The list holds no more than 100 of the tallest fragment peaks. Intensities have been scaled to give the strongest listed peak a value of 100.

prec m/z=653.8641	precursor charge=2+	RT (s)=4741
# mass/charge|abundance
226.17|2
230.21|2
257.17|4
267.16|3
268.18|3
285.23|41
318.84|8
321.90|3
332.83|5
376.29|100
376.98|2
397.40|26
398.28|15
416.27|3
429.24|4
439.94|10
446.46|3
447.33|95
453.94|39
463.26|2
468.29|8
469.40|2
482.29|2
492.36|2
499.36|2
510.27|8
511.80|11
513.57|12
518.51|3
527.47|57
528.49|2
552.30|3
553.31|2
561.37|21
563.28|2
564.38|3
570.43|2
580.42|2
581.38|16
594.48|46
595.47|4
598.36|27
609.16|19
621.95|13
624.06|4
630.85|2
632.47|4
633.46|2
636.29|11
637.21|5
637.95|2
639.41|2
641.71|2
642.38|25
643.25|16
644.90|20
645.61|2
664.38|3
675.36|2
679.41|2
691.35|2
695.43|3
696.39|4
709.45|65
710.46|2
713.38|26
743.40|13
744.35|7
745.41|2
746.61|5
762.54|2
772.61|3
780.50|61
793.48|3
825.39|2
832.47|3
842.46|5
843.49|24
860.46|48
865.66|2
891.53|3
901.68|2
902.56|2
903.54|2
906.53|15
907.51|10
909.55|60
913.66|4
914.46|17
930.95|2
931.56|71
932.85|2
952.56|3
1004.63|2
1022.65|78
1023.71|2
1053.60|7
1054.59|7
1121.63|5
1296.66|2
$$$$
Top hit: NAVLEADFAK(tmt)
Confidence: very strong, 99%
Other possibilities: none in contention
Theoretical neutral mass: 1305.7132 Da; Precursor error: +0.4 ppm; Share of listed intensity explained: 72%; Bonds covered: 8 of 9; Species: Homo sapiens; Measured neutral mass: 1305.714 Da; Residues the ladder does not order: N1-A2
Assigned peaks:
376.29: y1
447.33: y2
594.48: y3
709.45: y4
780.50: y5
909.55: y6
1022.65: y7
511.80: y7(2+)
1121.63: y8
561.37: y8(2+)
285.23: b3
398.28: b4
527.47: b5
598.36: b6
713.38: b7
860.46: b8
931.56: b9
891.53: y6-H2O
1004.63: y7-H2O
267.16: b3-H2O
510.27: b5-NH3
580.42: b6-H2O
581.38: b6-NH3
695.43: b7-H2O
696.39: b7-NH3
842.46: b8-H2O
843.49: b8-NH3
914.46: b9-NH3
257.17: a3
499.36: a5
832.47: a8
644.90: precursor-H2O(2+)
528.49: b5+i
595.47: y3+i
710.46: y4+i
1023.71: y7+i

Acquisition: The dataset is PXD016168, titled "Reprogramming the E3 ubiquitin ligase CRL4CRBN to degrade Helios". This sample is of Homo sapiens origin. Digest: trypsin. Acquired on Orbitrap Fusion Lumos with CID. MS2 resolution: low (0.5 m/z tolerance).